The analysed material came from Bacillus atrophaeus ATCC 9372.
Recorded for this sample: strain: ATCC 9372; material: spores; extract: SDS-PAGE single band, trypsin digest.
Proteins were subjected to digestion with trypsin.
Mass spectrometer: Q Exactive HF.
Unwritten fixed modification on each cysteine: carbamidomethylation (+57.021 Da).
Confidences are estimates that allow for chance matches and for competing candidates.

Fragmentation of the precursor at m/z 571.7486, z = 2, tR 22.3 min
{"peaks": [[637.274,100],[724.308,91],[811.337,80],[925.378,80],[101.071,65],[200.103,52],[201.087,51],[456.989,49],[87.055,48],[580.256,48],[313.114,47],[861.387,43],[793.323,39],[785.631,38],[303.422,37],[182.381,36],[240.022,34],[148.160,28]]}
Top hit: M(+15.99)REFGSSNQA
Posterior probability: 99%
Mods: oxidation on M1
Formula: C45H71N15O18S
Calculated monoisotopic mass: 1141.4822 Da
Matched intensity: 72%
Backbone bonds with an ion: 5 of 9
From protein: Fructose-bisphosphate aldolase (BATR1942_16520, A0ABN3ZGP5)
Location: 276-285
Protein's organism: Bacillus atrophaeus
Residues the ladder does not order: M1-F4, Q9-A10
Peaks accounted for: 87.055 [imm. N]; 101.071 [imm. Q]; 200.103 [y2-H2O]; 201.087 [y2-NH3]; 580.256 [b4]; 637.274 [b5]; 724.308 [b6]; 793.323 [b7-H2O]; 811.337 [b7]; 861.387 [b8-CH4SO]; 925.378 [b8]